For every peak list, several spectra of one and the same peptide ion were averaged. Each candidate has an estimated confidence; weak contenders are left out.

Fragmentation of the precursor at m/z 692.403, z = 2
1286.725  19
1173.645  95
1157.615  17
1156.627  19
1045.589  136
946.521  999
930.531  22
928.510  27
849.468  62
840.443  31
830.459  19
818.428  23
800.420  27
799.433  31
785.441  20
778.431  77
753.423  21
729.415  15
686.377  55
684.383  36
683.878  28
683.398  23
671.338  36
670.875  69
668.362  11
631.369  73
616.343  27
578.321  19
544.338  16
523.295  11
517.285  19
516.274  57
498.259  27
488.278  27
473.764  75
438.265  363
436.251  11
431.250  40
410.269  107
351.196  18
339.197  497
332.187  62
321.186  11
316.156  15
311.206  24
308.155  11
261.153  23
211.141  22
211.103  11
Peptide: PLQVPAFSLVAGGK, probability 0.99
Modifications: none
Matched intensity: 86%
Order not shown by the fragments: G12-K14
Ions assigned:
1286.725  19 = y13
1173.645  95 = y12
1157.615  17 = y12-NH3 isotope
1156.627  19 = y12-NH3
1045.589  136 = y11
946.521  999 = y10
930.531  22 = ?
928.510  27 = y10-H2O
849.468  62 = y9
840.443  31 = b8
830.459  19 = ?
818.428  23 = ?
800.420  27 = ?
799.433  31 = ?
785.441  20 = ?
778.431  77 = y8
753.423  21 = b7
729.415  15 = ?
686.377  55 = ?
684.383  36 = precursor-NH3++ isotope
683.878  28 = precursor-NH3++
683.398  23 = ?
671.338  36 = ?
670.875  69 = ?
668.362  11 = ?
631.369  73 = y7
616.343  27 = ?
578.321  19 = y12-H2O++
544.338  16 = y6
523.295  11 = y11++
517.285  19 = internal-PAFSL isotope
516.274  57 = internal-PAFSL
498.259  27 = ?
488.278  27 = ?
473.764  75 = y10++
438.265  363 = b4
436.251  11 = ?
431.250  40 = y5
410.269  107 = a4
351.196  18 = ?
339.197  497 = b3
332.187  62 = y4
321.186  11 = b3-H2O
316.156  15 = internal-PAF
311.206  24 = a3
308.155  11 = ?
261.153  23 = y3
211.141  22 = b2
211.103  11 = ?

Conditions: The sample analysed here came from Zea mays. Fragmentation | CID.